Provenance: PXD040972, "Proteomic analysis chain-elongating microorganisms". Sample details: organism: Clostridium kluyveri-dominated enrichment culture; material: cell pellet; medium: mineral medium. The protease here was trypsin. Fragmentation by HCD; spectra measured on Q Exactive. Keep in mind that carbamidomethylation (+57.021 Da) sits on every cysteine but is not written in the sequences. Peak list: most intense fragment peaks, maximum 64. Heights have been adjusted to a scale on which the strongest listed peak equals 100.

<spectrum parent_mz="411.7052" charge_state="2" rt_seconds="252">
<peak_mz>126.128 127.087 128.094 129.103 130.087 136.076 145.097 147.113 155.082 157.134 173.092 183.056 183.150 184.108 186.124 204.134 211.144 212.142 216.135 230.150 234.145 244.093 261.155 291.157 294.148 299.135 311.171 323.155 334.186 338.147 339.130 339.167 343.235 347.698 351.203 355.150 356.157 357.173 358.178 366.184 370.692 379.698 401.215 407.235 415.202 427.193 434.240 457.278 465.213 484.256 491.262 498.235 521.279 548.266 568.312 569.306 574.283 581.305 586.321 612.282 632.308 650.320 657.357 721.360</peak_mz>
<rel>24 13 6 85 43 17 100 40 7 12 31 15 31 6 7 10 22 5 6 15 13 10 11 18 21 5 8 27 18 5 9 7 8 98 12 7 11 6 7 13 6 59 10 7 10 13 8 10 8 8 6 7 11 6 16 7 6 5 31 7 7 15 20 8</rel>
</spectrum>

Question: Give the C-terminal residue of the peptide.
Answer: It is lysine (K).

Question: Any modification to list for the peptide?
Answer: Modified: yes (oxidation on M6).

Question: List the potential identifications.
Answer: TAENLM[Oxidation]K
Match probability: 99%

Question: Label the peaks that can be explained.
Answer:
  147.113 y1
  294.148 y2
  407.235 y3
  521.279 y4
  650.320 y5
  721.360 y6
  173.092 b2
  129.103 y1-18
  130.087 y1-17
  230.150 y2-64
  343.235 y3-64
  457.278 y4-64
  586.321 y5-64
  632.308 y5-18
  657.357 y6-64
  155.082 b2-18
  145.097 a2

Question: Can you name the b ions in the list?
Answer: b2.

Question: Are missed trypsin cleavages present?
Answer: No missed cleavages.

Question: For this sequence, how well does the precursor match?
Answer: Referenced to the computed m/z of 411.7049, the error is +0.7 ppm.

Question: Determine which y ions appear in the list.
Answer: y1, y2, y3, y4, y5 and y6.